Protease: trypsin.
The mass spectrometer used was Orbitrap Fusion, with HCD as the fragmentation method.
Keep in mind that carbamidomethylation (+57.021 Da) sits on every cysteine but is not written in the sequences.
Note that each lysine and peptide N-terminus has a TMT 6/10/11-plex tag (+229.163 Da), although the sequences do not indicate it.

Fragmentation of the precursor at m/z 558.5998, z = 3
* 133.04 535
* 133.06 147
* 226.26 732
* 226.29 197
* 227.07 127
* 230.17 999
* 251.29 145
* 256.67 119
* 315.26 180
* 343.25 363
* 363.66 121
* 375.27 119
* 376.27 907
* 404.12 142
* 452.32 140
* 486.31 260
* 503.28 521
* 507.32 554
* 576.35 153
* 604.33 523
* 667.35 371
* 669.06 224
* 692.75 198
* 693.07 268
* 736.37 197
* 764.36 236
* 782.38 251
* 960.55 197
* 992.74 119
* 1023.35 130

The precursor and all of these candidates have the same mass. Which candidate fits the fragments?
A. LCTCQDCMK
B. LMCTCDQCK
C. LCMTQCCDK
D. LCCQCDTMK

Option A.

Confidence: firm
Interpreted peaks:
mz,ion
376.27,y1
507.32,y2
667.35,y3
782.38,y4
343.25,b1
503.28,b2
604.33,b3
764.36,b4
315.26,a1
576.35,a3
736.37,a4
404.12,CQD internal
133.04,immonium C(cam)
230.17,whole tag